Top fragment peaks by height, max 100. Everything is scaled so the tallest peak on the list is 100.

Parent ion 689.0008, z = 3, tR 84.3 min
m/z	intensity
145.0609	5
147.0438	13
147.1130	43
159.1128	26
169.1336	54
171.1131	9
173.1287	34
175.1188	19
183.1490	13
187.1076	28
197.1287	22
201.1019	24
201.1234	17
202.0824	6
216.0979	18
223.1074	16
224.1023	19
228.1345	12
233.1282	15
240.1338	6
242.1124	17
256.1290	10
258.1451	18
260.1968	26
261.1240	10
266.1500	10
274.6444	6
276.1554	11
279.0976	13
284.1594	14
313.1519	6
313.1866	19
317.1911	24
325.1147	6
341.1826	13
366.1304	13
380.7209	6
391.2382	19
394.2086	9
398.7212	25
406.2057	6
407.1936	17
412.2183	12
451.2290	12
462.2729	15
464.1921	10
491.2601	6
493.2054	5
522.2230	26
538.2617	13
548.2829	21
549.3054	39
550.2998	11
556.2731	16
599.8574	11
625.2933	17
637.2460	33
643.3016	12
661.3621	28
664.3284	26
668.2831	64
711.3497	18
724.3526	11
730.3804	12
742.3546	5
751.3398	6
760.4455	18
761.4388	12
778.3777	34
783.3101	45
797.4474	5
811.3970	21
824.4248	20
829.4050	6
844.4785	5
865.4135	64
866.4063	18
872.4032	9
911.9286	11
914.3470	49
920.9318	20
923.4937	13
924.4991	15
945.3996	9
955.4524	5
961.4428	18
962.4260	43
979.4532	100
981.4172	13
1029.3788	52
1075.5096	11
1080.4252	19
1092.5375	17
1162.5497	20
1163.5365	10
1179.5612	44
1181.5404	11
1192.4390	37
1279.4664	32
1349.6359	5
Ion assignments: 147.1130 -> y1; 260.1968 -> y2; 391.2382 -> y3; 462.2729 -> y4; 549.3054 -> y5; 664.3284 -> y6; 778.3777 -> y7; 865.4135 -> y8; 979.4532 -> y9; 1092.5375 -> y10; 1179.5612 -> y11; 145.0609 -> b2; 242.1124 -> b3; 341.1826 -> b4; 556.2731 -> b6; 266.1500 -> y5-H2O++; 961.4428 -> y9-H2O; 962.4260 -> y9-NH3; 1075.5096 -> y10-NH3; 1162.5497 -> y11-NH3; 224.1023 -> b3-H2O; 538.2617 -> b6-H2O; 955.4524 -> b11-H2O; 313.1866 -> a4; 284.1594 -> int. SPV; 412.2183 -> int. PVSQ
Shortlist: {"GSPVSQGSSVSLNSNDSAMLK": "98%"}
Modifications: none
Precursor error: +0.6 ppm
Explained intensity: 34%
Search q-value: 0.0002

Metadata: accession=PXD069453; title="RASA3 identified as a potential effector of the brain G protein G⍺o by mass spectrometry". Species sampled: Mus musculus. The sample: material: whole brain lysate immunoprecipitate; treatment: control IgG IP; extract: gel plug in-gel tryptic digest. The digestion used trypsin. Acquisition: HCD on Q Exactive Plus.